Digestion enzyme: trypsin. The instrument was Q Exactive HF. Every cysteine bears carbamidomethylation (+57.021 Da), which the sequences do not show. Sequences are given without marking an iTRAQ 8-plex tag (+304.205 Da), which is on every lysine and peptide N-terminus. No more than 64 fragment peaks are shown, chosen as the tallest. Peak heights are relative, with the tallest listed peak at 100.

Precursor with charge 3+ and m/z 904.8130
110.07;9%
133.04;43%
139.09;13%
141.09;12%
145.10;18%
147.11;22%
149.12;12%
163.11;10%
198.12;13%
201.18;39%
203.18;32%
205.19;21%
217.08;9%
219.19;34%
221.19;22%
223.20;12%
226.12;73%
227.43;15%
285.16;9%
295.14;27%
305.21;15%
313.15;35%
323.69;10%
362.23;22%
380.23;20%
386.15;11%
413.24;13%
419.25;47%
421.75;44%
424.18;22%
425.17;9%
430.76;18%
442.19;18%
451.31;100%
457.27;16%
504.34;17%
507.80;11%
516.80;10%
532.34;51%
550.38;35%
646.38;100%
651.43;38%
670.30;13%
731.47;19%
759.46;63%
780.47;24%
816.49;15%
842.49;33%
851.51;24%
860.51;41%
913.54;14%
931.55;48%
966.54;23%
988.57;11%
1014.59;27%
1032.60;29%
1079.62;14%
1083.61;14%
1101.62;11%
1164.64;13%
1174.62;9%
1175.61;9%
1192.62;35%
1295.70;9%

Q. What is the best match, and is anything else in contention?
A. GGINLTATCPQSELDAETVK 99%

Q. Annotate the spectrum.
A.
  133.04 C(cam) immonium
  198.12 internal PQ-CO
  217.08 internal SE
  226.12 internal PQ
  295.14 internal PQS-H2O
  305.21 tag ion
  313.15 internal PQS
  362.23 b1
  386.15 internal CPQ
  419.25 b2
  442.19 internal PQSE
  451.31 y1
  504.34 a3
  532.34 b3
  550.38 y2
  646.38 b4
  651.43 y3
  670.30 internal PQSELD
  731.47 a5
  759.46 b5
  780.47 y4
  842.49 b6-H2O
  851.51 y5
  860.51 b6
  913.54 b7-H2O
  931.55 b7
  966.54 y6
  1014.59 b8-H2O
  1032.60 b8
  1079.62 y7
  1174.62 b9-H2O
  1175.61 b9-NH3
  1192.62 b9
  1295.70 y9

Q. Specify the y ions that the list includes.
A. y1, y2, y3, y4, y5, y6, y7 and y9.

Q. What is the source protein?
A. Developmentally-regulated GTP-binding protein 1 (A0A8C2S545), residues 173 to 192 (shared; other genes: 3).

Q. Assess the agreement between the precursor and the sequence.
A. That is an error of -3.3 ppm, since the calculated m/z is 904.8160.

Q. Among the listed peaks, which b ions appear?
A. b1, b2, b3, b4, b5, b6, b7, b8 and b9.